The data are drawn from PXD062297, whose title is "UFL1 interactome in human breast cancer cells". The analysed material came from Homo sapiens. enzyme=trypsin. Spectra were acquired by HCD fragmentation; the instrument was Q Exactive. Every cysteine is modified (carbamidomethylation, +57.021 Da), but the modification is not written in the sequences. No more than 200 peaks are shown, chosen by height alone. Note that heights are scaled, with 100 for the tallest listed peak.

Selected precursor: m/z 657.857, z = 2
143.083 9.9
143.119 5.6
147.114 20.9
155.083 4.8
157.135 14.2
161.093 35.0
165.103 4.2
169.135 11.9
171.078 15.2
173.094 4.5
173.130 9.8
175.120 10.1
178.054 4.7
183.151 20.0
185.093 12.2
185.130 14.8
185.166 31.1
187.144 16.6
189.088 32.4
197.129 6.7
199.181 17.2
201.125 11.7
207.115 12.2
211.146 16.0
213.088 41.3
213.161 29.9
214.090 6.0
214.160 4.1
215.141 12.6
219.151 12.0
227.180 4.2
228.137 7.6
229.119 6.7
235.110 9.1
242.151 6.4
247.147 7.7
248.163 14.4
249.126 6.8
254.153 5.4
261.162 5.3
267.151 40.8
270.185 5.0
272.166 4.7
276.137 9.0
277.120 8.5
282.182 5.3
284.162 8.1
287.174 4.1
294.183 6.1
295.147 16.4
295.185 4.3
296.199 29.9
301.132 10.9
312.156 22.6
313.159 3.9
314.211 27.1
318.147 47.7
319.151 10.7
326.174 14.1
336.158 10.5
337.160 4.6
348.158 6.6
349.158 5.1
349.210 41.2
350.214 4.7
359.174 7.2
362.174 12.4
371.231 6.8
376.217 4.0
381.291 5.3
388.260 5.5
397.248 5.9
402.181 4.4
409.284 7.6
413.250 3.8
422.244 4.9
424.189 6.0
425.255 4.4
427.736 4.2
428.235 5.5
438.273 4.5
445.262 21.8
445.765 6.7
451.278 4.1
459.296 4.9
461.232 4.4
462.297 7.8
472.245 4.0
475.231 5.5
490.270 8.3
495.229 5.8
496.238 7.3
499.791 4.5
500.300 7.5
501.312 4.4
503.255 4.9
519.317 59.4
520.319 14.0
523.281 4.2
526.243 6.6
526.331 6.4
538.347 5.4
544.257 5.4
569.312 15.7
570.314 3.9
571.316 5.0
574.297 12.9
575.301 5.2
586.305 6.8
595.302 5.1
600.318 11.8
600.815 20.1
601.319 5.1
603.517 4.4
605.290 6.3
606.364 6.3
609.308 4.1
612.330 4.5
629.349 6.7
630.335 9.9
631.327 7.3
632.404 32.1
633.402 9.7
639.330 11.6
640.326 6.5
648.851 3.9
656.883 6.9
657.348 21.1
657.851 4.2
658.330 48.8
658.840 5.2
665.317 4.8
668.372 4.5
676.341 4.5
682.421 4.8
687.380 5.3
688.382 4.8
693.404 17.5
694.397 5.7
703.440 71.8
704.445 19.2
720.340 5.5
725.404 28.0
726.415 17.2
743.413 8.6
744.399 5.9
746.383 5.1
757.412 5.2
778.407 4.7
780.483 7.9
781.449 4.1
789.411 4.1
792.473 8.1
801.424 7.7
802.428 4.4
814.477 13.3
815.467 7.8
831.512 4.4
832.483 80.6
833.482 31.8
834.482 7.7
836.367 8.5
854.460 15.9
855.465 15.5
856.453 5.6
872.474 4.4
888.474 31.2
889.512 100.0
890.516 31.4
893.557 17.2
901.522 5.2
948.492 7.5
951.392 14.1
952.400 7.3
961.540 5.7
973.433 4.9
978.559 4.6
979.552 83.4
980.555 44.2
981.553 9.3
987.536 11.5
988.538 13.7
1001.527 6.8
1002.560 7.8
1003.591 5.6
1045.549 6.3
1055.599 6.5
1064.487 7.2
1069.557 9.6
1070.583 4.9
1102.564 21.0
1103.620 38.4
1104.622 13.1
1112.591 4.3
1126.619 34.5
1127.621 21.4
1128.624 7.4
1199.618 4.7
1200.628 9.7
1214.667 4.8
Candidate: TSFFQ(deam)ALGITTK
Confidence: 0.99
PTMs: deamidation on Q5 | Formula: C61H95N13O19 | Calculated mass: 1313.6867 Da | Explained intensity: 33% | Backbone bonds with an ion: 10 of 11 | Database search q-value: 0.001 | Observed mass: 1313.699 Da | Order not fixed by the main ion series: T1-S2
Peak assignments: y1 at 147.114; a2 at 161.093; b2-H2O at 171.078; b2 at 189.088; internal-ALG at 242.151; y2 at 248.163; b3-H2O at 318.147; b3-H2O isotope at 319.151; b3 at 336.158; b3 isotope at 337.160; internal-FQ(deam)A at 348.158; y3 at 349.210; y3 isotope at 350.214; internal-FFQ(deam) at 424.189; y4 at 462.297; internal-FFQ(deam)A at 495.229; y5 at 519.317; y5 isotope at 520.319; y6 at 632.404; y6 isotope at 633.402; precursor-H2O^2 at 648.851; precursor^2 at 657.851; y7 at 703.440; y7 isotope at 704.445; y8-H2O at 814.477; y8 at 832.483; y8 isotope at 833.482; y8 2nd isotope at 834.482; b9-H2O at 948.492; y9-H2O at 961.540; y9 at 979.552; y9 isotope at 980.555; y9 2nd isotope at 981.553; y10 at 1126.619; y10 isotope at 1127.621; y10 2nd isotope at 1128.624